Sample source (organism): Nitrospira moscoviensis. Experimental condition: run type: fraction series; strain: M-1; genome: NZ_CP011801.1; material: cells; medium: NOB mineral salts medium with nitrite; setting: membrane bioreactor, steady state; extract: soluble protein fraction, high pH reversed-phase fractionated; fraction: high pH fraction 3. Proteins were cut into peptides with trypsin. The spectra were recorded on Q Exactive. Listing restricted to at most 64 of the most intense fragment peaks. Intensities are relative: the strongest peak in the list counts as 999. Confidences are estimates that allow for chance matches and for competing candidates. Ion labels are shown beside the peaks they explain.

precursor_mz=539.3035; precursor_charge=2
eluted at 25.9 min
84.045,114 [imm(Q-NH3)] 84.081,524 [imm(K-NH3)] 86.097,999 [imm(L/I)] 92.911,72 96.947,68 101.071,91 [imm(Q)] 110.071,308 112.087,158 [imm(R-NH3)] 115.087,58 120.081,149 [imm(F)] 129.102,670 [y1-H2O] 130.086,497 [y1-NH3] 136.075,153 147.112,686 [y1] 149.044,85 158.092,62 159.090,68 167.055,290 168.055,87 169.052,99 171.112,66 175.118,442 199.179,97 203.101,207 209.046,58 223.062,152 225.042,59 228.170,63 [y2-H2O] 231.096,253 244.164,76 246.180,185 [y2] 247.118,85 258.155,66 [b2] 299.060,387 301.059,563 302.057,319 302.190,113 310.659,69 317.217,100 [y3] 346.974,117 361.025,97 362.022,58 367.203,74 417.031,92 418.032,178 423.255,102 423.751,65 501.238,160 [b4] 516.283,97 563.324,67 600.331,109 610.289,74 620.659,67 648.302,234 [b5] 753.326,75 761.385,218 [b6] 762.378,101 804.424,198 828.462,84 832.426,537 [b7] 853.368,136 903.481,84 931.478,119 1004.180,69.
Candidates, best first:
#1 TRQDFLAVK (confidence 99%)
Mods: none
Elemental formula: C48H80N14O14
Error: -5.0 ppm
Matched intensity: 46%
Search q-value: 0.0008
Species: Nitrospira moscoviensis
Precursor neutral mass: 1076.592 Da
Order not fixed by the main ion series: T1-R2, Q3-D4